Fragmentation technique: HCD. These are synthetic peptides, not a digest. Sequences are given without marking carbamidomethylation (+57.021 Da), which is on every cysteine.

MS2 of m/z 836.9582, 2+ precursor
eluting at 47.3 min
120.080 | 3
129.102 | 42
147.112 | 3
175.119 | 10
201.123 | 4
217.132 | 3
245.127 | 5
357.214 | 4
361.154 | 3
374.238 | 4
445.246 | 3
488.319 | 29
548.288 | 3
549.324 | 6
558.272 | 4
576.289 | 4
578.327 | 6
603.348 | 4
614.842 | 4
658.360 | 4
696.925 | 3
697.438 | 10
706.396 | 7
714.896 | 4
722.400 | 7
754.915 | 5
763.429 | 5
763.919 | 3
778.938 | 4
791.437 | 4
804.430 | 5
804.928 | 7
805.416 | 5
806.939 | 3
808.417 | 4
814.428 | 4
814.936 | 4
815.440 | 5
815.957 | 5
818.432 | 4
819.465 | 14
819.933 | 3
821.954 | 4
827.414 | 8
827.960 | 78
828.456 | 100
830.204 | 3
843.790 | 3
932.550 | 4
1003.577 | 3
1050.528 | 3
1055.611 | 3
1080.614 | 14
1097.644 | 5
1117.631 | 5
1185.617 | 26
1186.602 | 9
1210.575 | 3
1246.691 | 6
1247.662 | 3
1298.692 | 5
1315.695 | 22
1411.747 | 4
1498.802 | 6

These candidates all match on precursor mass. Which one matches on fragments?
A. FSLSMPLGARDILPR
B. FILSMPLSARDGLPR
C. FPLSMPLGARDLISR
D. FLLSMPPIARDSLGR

Option C: FPLSMPLGARDLISR.

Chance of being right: 0.99
Ions assigned:
ion	m/z
y1	175.119
y4	488.319
y5	603.348
y10	1097.644
y10++	549.324
y11++	614.842
y12	1315.695
y12++	658.360
y13++	714.896
y14++	763.429
b2	245.127
b4	445.246
b5	576.289
b11	1185.617
b12	1298.692
b13++	706.396
b14	1498.802
y10-NH3	1080.614
y13-NH3	1411.747
y14-NH3++	754.915
b5-H2O	558.272
a2	217.132
a5	548.288
parent-H2O++	827.960
parent-NH3++	828.456
LS internal	201.123
Imm-F	120.080